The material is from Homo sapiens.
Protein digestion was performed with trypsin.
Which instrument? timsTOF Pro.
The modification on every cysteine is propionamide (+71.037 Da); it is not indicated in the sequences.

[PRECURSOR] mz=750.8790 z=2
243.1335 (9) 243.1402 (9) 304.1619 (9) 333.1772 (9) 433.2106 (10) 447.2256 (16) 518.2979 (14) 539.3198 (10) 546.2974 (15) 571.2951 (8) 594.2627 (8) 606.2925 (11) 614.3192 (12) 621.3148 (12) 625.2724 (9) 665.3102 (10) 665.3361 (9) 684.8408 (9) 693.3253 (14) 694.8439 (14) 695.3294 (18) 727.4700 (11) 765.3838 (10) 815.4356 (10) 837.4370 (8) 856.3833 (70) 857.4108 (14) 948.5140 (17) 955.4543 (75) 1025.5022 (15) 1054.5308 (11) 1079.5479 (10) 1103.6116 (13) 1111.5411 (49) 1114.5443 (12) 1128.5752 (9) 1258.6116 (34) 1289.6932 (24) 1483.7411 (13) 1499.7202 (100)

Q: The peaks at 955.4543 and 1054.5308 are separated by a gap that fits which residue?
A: A gap of 99.0765 fits valine (V), residue mass 99.0684.

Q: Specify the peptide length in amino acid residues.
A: Peptide length = 13 residues.

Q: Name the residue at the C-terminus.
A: K (lysine).

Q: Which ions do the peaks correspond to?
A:
y_8: 955.4543
y_7: 856.3833
y_10: 1111.5411
y_11: 1258.6116
b_4: 447.2256
b_5: 546.2974
y_6: 693.3253
a_5: 518.2979
y_9: 1054.5308
y_5: 606.2925
internal EFGV: 433.2106
b_2: 243.1335
y_3: 333.1772

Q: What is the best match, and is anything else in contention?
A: IEFGVVYSCVEGK, probability 0.99

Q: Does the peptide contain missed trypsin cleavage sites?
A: Missed cleavages: none.

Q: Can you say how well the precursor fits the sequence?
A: That is an error of +6.9 ppm, since the calculated m/z is 750.8738.

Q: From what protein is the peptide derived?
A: Inositol monophosphatase 1 (IMPA1, P29218), residues 117 to 129.

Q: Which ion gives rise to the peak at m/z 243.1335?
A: m/z 243.1335 is labelled b_2, which refers to the first 2 residues (IE), charge 1+.